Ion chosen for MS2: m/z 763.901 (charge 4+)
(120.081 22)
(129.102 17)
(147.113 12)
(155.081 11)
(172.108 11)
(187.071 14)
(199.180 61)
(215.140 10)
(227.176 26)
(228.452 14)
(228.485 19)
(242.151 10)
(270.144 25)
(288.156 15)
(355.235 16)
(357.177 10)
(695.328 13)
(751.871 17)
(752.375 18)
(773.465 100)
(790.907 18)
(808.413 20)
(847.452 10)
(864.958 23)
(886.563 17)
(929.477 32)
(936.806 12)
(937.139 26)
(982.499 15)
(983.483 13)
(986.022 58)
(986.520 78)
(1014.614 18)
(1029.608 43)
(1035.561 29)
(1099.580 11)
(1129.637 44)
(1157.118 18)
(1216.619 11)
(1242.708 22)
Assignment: LLQAGEENQVLELLIHRDGEFQELMK (prob. 90%)
Modifications: none
Formula: C134H218N36O43S
Monoisotopic mass: 3051.5699 Da
Explained intensity: 48%
Protein match: Mediator of RNA polymerase II transcription subunit 4 (MED4, Q9NPJ6)
Protein positions: 56-81
Observed mass: 3051.575 Da
Order not shown by the fragments: A4-N8, H16-M25
What each peak is: 147.113 -> y1, 695.328 -> y11++, 751.871 -> y12++, 808.413 -> y13++, 864.958 -> y14++, 929.477 -> y15++, 986.022 -> y16++, 1035.561 -> y17++, 1099.580 -> y18++, 227.176 -> b2, 355.235 -> b3, 983.483 -> b9, 129.102 -> y1-H2O, 199.180 -> a2, 120.081 -> immonium F, 752.375 -> y12++ isotope, 986.520 -> y16++ isotope

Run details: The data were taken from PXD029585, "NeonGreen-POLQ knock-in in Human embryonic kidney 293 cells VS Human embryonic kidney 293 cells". The sample analysed here came from Homo sapiens. Sample conditions: strain: HEK-293T; material: nuclear extract; extract: mNeonGreen-Trap immunoprecipitation. Proteins were subjected to digestion with trypsin. The instrument in this experiment was Orbitrap Exploris 480; ions were fragmented by HCD.